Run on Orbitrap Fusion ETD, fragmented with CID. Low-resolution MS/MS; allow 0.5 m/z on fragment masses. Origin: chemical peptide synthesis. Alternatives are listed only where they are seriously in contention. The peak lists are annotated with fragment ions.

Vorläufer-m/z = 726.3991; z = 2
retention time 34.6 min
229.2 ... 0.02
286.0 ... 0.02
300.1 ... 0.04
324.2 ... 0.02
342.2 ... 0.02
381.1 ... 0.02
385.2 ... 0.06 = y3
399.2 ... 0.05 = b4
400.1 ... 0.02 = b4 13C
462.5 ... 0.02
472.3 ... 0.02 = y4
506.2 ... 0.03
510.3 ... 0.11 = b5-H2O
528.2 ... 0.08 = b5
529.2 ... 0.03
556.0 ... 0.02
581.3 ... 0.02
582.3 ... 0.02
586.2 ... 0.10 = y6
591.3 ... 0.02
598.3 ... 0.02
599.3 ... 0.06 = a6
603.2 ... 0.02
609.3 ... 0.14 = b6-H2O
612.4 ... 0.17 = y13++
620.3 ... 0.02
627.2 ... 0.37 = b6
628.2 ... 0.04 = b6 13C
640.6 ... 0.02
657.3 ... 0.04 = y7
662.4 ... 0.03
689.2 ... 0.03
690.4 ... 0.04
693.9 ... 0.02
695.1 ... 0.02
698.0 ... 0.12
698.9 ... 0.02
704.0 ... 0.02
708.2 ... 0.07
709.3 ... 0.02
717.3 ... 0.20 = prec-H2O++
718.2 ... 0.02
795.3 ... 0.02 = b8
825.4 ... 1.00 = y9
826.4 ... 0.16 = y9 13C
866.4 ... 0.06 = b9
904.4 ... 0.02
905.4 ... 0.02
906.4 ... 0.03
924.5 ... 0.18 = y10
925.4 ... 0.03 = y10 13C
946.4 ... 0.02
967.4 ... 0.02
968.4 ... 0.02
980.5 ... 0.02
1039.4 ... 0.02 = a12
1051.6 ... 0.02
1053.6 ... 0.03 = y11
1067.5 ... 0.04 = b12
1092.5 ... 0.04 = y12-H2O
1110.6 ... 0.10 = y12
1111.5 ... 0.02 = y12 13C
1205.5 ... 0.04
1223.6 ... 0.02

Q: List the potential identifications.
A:
1) EVLGEVPAAGGSPLR, probability 99%

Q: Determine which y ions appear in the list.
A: y3, y4, y6, y7, y9, y10, y11, y12 and y13.

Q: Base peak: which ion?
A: The annotation at m/z 825.4 is y9, which stands for the last 9 residues (PAAGGSPLR), charge 1+.

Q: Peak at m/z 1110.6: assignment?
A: At m/z 1110.6: y12, corresponding to the last 12 residues (GEVPAAGGSPLR), charge 1+.